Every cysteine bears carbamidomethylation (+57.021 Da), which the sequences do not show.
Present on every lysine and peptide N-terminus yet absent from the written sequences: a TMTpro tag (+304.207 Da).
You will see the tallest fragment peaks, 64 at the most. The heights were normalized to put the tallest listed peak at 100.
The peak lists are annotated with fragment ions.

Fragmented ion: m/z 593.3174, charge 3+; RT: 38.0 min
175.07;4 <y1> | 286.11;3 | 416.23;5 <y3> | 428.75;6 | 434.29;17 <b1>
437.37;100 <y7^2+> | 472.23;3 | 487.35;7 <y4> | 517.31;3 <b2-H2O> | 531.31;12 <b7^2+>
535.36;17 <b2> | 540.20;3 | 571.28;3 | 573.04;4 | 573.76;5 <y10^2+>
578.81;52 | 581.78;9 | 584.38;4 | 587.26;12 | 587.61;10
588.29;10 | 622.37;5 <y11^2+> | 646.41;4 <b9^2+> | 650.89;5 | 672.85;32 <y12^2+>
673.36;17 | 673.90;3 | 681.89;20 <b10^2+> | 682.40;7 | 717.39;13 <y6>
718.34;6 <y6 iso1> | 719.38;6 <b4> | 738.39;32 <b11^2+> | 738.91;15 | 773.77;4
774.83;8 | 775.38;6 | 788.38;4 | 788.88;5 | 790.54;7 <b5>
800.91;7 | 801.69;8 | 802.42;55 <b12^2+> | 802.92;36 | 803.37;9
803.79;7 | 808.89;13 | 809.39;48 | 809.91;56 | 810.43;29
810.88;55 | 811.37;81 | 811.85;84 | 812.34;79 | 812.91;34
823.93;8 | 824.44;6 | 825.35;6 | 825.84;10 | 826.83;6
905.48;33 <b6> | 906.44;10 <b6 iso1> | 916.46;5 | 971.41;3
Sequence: ETPSADRETALQR - confident, 99%
Theoretical neutral mass: 1776.9291 Da | Intensity explained: 33% | Bonds covered: 11 of 12 | From protein: Glutamate-binding protein of ABC transporter system (KY5_5909c, A0A291QHD0)

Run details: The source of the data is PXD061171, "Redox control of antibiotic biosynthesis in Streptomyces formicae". Sample species: Streptomyces formicae. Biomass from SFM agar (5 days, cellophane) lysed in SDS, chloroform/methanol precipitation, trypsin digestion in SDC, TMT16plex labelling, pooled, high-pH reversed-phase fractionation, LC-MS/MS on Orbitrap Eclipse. Recorded for this sample: material: whole-cell biomass; medium: SFM agar; time: 5 days growth. Proteins were digested with trypsin. MS2 spectra: CID, acquired on Orbitrap Eclipse. The fragment scans are low resolution (about ±0.5 m/z).